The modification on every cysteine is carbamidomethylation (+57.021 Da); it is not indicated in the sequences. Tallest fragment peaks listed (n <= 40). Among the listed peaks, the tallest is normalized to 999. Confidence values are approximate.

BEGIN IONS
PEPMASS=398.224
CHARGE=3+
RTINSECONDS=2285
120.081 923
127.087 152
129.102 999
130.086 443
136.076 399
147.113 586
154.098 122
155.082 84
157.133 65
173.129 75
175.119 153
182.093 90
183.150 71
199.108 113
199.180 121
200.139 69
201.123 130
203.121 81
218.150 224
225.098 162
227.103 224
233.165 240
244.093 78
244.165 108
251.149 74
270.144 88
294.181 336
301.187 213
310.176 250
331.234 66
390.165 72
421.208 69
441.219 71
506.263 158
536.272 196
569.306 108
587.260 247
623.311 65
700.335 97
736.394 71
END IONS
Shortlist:
1. KVYDLNEIAK (99%)
Mods: none
Chemical formula: C54H89N13O17
Monoisotopic mass: 1191.6499 Da
Share of listed intensity explained: 42%
Neutral mass: 1191.650 Da
Order taken from the database: K1-D4, N6-E7
Explained peaks: y1-H2O = 129.102, y1 = 147.113, y1-NH3 = 130.086, imm. Y = 136.076, b5++ = 310.176, y2 = 218.150, b4 = 506.263, y2-NH3 = 201.123, y2-H2O = 200.139, y3 = 331.234

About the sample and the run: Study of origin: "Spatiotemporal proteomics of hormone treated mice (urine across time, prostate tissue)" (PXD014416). The material is from Mus musculus. Recorded for this sample: material: prostate; treatment: untreated; time: 8 weeks. Digestion was done with trypsin. Mass spectrometer Q Exactive, fragmentation HCD.